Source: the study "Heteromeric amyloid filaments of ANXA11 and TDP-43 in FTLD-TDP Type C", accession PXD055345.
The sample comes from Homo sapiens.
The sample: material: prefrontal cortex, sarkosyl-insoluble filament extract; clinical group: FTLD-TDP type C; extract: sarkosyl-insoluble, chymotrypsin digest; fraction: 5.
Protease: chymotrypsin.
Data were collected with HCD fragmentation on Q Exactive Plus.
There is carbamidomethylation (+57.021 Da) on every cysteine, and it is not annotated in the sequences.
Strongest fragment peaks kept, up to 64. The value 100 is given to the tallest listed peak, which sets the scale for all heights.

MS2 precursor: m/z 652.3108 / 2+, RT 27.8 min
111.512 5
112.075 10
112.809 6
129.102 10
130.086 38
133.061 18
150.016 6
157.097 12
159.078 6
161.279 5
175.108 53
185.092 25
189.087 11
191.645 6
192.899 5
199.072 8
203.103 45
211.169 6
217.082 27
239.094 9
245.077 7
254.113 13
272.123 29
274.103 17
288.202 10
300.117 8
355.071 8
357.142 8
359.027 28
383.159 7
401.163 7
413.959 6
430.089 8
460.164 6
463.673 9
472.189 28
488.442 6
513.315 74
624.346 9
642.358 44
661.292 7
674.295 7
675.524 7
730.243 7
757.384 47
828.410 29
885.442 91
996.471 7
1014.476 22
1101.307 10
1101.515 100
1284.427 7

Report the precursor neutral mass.
1302.607 Da, where the mass equals 2 times (m/z − 1.00728).

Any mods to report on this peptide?
No, nothing to report.

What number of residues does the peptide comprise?
Residue count: 12.

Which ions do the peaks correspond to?
1101.515 y10, 885.442 y8, 513.315 y4, 175.108 a2, 757.384 y6, 203.103 b2, 642.358 y5, 272.123 b3-H2O, 217.082 internal-SE, 185.092 b2-H2O, 1014.476 y9, 274.103 internal-SEG, 189.087 internal-TS, 288.202 y2, 624.346 y5-H2O, 199.072 internal-SE-H2O, 996.471 y9-H2O, 245.077 internal-DE, 401.163 b4-H2O

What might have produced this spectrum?
TTSEGADEPQRL - confident

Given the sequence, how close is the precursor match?
The theoretical m/z is 652.3099, which gives an error of +1.4 ppm.

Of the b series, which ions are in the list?
b2.

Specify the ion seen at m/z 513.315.
mz=513.315; ion=y4; description=the last 4 residues (PQRL), charge 1+